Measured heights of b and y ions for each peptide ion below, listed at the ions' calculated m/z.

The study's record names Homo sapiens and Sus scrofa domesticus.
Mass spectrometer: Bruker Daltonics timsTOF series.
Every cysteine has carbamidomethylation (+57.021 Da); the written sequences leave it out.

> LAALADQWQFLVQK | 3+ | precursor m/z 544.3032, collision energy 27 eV
256.166 100 b3
374.240 60 y3
440.287 37 b5
487.324 73 y4
555.314 72 b6
634.392 81 y5
683.372 46 b7
762.451 67 y6
1144.579 39 b10
1191.616 46 y9

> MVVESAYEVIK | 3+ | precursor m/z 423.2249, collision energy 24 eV
260.197 17 y2
330.185 48 b3
359.265 100 y3
488.308 60 y4
651.371 65 y5
722.408 47 y6
809.440 13 y7
938.483 27 y8

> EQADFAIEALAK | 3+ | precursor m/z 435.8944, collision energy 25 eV
402.271 46 y4
431.755 68 y8²⁺
444.173 100 b4
489.269 43 y9²⁺
531.314 79 y5
591.241 86 b5
644.398 59 y6
662.278 28 b6
715.435 84 y7

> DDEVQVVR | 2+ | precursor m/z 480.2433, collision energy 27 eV
231.061 17 b2
360.104 42 b3
373.256 40 y3
459.172 30 b4
501.314 100 y4
600.383 19 y5
729.425 38 y6
844.452 15 y7

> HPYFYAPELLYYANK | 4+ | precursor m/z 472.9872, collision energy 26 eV
261.156 51 y2
332.193 77 y3
398.182 71 b3
438.706 19 b7²⁺
495.256 87 y4
545.251 98 b4
555.795 84 y9²⁺
559.769 65 b9²⁺
591.314 76 y10²⁺
658.320 80 y5
708.314 48 b5
779.351 25 b6
779.374 65 b12²⁺
884.488 100 y7
1005.446 63 b8

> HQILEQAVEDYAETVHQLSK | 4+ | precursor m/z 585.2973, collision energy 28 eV
234.145 40 y2
266.125 100 b2
379.209 13 b3
492.293 54 b4
506.775 71 y9²⁺
588.306 84 y10²⁺
612.346 80 y5
621.336 76 b5
645.820 80 y11²⁺
710.341 84 y12²⁺
711.415 11 y6
749.394 92 b6
759.875 89 y13²⁺
820.431 87 b7
919.500 39 b8
941.505 59 y8
1048.542 56 b9

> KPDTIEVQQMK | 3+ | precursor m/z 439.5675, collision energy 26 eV
226.155 36 b2
278.153 52 y2
278.160 52 b5²⁺
341.182 45 b3
342.682 73 b6²⁺
442.230 43 b4
534.270 100 y4
555.314 46 b5
633.339 50 y5
684.356 43 b6
762.381 76 y6
783.425 20 b7

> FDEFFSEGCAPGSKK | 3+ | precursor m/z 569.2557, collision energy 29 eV
263.103 25 b2
516.314 100 y5
584.277 80 y11²⁺
657.811 45 y12²⁺
933.446 41 y9
1020.478 47 y10

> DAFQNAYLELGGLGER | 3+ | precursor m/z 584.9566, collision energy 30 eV
361.183 20 y3
462.198 12 b4
531.289 43 y5
576.241 19 b5
588.310 100 y6
589.314 18 y11²⁺
646.336 8 y12²⁺
647.278 14 b6
701.394 20 y7
810.342 21 b7
830.437 10 y8
923.426 19 b8
943.521 17 y9

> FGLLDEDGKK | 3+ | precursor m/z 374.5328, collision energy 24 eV
318.181 28 b3
332.229 35 y3
402.709 37 y7²⁺
447.256 39 y4
576.299 100 y5
691.326 93 y6
804.410 72 y7

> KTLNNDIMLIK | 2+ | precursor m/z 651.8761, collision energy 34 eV
230.150 30 b2
260.197 94 y2
343.234 71 b3
373.281 94 y3
504.321 70 y4
617.405 49 y5
686.347 56 b6
732.432 12 y6
799.431 99 b7
846.475 68 y7
930.471 100 b8
960.518 61 y8
1043.555 82 b9
1073.602 56 y9
1156.639 56 b10
1174.650 65 y10